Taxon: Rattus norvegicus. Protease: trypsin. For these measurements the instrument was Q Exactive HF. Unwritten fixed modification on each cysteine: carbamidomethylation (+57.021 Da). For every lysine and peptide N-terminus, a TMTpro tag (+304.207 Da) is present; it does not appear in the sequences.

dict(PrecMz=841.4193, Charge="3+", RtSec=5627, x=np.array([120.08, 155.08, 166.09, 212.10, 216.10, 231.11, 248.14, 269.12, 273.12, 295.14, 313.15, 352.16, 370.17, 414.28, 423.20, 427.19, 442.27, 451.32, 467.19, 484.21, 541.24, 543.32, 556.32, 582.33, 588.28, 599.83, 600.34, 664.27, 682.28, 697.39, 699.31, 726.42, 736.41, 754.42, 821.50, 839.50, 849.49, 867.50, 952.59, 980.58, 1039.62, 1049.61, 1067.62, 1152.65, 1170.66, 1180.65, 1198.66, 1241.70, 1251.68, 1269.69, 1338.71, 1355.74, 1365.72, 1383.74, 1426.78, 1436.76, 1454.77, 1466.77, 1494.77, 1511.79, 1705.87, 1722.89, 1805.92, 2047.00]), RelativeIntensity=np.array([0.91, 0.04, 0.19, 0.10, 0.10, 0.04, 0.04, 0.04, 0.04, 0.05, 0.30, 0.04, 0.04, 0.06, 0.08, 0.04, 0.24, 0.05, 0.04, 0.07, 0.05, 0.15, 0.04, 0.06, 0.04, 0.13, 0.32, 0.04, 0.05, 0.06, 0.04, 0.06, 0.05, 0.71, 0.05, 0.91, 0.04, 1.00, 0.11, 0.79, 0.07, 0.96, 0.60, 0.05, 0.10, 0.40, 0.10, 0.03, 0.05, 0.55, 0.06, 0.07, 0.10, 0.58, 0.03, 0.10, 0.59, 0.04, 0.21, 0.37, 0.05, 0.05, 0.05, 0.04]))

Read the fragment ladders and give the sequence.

Precursor at m/z 841.4193 and 3+, hence neutral mass 2521.236 Da.

y fragments, read from the C-terminus, starting with one water and one proton (19.018):
y1 166.09: +147.07 = F
y2 313.15: +147.06 = F
y 699.31: +386.16 = a gap, left open
Step from the last y ion to MH+: 1822.93 = a gap, left open

The b series is read from the N-terminus and starts from a proton (1.007):
b1 442.27: +441.26 = H with the terminal +304.21
b2 543.32: +101.05 = T
b3 600.34: +57.02 = G
b4 697.39: +97.05 = P
b5 754.42: +57.03 = G
b6 867.50: +113.08 = L/I
b7 980.58: +113.08 = L/I
b8 1067.62: +87.04 = S
b9 1198.66: +131.04 = M
b10 1269.69: +71.03 = A
b11 1383.74: +114.05 = N
b12 1454.77: +71.03 = A
b13 1511.79: +57.02 = G
b15 1722.89: +211.10 = a gap, perhaps N + P

Between the cleavages of b 1722.89 and y 699.31, by the precursor mass: 101.05 = T

From these steps alone: HTGPGLLSMANAG<211.10>T<386.16>FF. Each L may be isoleucine.

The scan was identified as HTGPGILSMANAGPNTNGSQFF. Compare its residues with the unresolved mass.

PN accounts for the 211.10 gap (calc. 211.096).
NGSQ accounts for the 386.16 gap (calc. 386.155).
Calculated mass 2521.234 Da; observed 2521.236 Da.

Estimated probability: 99%
Assignments:
mz,ion
166.09,y1 +F
313.15,y2 +F
699.31,y6
442.27,b1 +H
543.32,b2 +T
600.34,b3 +G
697.39,b4 +P
754.42,b5 +G
867.50,b6 +I
980.58,b7 +L
1067.62,b8 +S
1198.66,b9 +M
599.83,b9++
1269.69,b10 +A
1383.74,b11 +N
1454.77,b12 +A
1511.79,b13 +G
1722.89,b15 +PN
423.20,y3-H2O
682.28,y6-NH3
582.33,b3-H2O
736.41,b5-H2O
849.49,b6-H2O
1049.61,b8-H2O
1180.65,b9-H2O
1251.68,b10-H2O
1365.72,b11-H2O
1436.76,b12-H2O
1494.77,b13-NH3
1705.87,b15-NH3
1805.92,b16-H2O
414.28,a1
726.42,a5
839.50,a6
952.59,a7
1039.62,a8
1170.66,a9
1241.70,a10
1355.74,a11
1426.78,a12
155.08,int(GP)
212.10,int(PN)
216.10,int(NT)
269.12,int(GPN)
273.12,int(TNG)
370.17,int(GPNT)
427.19,int(PNTN)
484.21,int(PNTNG)
120.08,Imm-F